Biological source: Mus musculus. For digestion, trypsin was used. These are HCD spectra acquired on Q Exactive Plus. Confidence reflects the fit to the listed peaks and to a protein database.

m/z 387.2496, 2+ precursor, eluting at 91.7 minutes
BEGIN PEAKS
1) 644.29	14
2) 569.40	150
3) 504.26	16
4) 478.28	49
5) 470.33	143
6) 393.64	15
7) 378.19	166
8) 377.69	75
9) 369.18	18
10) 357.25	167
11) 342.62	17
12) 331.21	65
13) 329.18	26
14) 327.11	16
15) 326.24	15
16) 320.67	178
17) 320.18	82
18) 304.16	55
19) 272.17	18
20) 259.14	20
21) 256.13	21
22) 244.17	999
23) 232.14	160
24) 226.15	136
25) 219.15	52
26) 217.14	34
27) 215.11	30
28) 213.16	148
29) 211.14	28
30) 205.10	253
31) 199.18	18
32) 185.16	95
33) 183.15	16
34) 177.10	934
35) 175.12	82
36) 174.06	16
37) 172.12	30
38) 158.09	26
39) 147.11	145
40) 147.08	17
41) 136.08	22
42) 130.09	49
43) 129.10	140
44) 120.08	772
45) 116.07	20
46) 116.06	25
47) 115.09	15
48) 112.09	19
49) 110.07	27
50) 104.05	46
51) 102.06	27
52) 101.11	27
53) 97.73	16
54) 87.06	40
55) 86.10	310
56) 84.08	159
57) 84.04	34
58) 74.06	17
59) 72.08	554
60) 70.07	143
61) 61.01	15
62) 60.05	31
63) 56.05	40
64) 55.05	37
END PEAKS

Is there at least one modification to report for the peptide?
No, nothing to report.

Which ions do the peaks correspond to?
y1 +K = 147.11, y2 +P = 244.17, y3 +L = 357.25, y4 +L = 470.33, y5 +V = 569.40, b2 +GF = 205.10, b3 +V = 304.16, y1-H2O = 129.10, y1-NH3 = 130.09, y2-H2O = 226.15, a2 = 177.10, internal LP-CO = 183.15, internal VL-CO = 185.16, internal LP = 211.14, internal VL = 213.16, internal VLL = 326.24, Imm-P = 70.07, Imm-V = 72.08, Imm-K-NH3 = 84.08, Imm-L/I = 86.10, Imm-K = 101.11, Imm-F = 120.08

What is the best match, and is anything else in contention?
GFVLLPK
Posterior probability: 0.99
Other possibilities: -